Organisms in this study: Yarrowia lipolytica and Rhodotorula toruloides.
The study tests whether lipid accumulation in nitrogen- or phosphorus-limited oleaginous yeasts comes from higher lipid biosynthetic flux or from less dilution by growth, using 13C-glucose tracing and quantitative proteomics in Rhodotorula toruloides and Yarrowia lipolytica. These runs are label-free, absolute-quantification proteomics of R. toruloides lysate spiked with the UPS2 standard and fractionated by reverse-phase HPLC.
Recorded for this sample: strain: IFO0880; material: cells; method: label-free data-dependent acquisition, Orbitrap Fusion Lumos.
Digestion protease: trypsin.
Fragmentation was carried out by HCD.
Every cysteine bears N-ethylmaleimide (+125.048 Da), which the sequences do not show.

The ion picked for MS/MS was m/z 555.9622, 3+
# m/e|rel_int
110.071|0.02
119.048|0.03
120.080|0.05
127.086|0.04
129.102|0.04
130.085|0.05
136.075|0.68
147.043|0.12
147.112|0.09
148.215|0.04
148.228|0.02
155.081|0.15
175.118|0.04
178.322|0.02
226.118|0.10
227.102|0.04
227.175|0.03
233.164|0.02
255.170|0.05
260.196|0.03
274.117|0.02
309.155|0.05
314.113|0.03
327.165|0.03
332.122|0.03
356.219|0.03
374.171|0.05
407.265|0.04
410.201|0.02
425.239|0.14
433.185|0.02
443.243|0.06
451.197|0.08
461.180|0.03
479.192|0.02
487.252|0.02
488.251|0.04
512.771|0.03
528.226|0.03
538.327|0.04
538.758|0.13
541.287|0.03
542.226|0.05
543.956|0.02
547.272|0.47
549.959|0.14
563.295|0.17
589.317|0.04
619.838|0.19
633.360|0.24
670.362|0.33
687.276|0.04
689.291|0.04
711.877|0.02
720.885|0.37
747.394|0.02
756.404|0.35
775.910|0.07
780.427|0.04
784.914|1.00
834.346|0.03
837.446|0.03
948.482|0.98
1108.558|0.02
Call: PGATTITSSMLGAFRR (0.99)
Calculated monoisotopic mass: 1664.8668 Da; Backbone bonds with an ion: 8 of 15; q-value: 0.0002; Residues whose order the peaks leave open: S8-R15
What each peak is: [(120.08, "immonium F"), (127.09, "a2"), (155.08, "b2"), (175.12, "y1"), (226.12, "b3"), (309.16, "b4-H2O"), (327.17, "b4"), (410.20, "b5-H2O"), (512.77, "y9 2+"), (549.96, "parent-H2O 3+"), (563.30, "y10 2+"), (589.32, "y5-NH3"), (619.84, "y11 2+"), (670.36, "y12 2+"), (711.88, "y13-H2O 2+"), (720.89, "y13 2+"), (747.39, "y14-H2O 2+"), (756.40, "y14 2+"), (775.91, "y15-H2O 2+"), (784.91, "y15 2+"), (1108.56, "y10-NH3")]